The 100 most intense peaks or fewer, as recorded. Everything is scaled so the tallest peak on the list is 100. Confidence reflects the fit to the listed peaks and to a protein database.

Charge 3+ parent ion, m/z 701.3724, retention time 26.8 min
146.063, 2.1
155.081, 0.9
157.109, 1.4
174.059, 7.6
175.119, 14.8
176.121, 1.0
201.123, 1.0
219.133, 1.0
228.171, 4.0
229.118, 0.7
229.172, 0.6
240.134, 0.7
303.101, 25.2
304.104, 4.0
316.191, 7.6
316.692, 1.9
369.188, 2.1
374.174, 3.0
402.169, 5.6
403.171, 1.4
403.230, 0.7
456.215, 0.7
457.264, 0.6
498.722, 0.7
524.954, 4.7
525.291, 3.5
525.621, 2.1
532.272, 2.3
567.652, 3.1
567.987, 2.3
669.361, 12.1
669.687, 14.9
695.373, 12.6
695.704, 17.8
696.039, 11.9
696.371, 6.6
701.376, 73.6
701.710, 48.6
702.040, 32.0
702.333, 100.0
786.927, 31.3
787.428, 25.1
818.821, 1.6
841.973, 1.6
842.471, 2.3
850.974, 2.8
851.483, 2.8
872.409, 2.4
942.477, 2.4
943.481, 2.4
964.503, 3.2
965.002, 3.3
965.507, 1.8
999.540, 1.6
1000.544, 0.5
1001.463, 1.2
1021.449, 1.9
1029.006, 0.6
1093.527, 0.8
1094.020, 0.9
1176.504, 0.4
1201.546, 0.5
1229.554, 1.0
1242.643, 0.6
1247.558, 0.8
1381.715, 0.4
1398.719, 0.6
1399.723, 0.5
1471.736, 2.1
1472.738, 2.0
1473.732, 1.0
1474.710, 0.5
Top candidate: (+42.01)-MEVKPPPGRPQPDSGRRR
P(correct): 90%
Mods: acetylation on the N-terminus
Chemical formula: C88H148N32O26S
Calculated mass: 2101.0963 Da
Matched intensity: 69%
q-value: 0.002
From protein: Heterogeneous nuclear ribonucleoprotein A3 (Hnrnpa3, Q8BG05)
Location: 1-18
Protein's organism: Mus musculus
Order not fixed by the main ion series: P5-D13, S14-R17
Fragment assignments: a1 (146.063); int. PG (155.081); y1-18 (157.109); b1 (174.059); y1 (175.119); y1 M+1 (176.121); int. EV-28 (201.123); int. VK (228.171); int. EV (229.118); int. VK M+1 (229.172); b2 (303.101); b2 M+1 (304.104); y5^2 (316.191); y5^2 M+1 (316.692); a3 (374.174); b3 (402.169); b3 M+1 (403.171); int. SGRR (457.264); y15^3 (567.652); y15^3 M+1 (567.987); precursor-18^3 (695.373); precursor-17^3 (695.704); precursor-17^3 M+1 (696.039); precursor-17^3 M+2 (696.371); precursor^3 (701.376); precursor^3 M+1 (701.710); precursor^3 M+2 (702.040); y14^2 (786.927); y14^2 M+1 (787.428); y15-18^2 (841.973); y15-18^2 M+1 (842.471); y15^2 (850.974); y15^2 M+1 (851.483); b17^2 (964.503); b17^2 M+1 (965.002); b17^2 M+2 (965.507); b13 (1471.736); b13 M+1 (1472.738); b13 M+2 (1473.732)

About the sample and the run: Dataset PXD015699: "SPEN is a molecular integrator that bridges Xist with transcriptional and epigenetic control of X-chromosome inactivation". The sample originates from Mus musculus. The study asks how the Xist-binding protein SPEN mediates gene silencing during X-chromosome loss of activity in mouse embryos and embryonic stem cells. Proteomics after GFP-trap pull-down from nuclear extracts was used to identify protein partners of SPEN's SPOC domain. Sample conditions: material: nuclear extract; extract: GFP-trap immunoprecipitate. Enzyme used for proteolysis: trypsin. For these measurements the instrument was Q Exactive HF-X and fragmentation was done by HCD.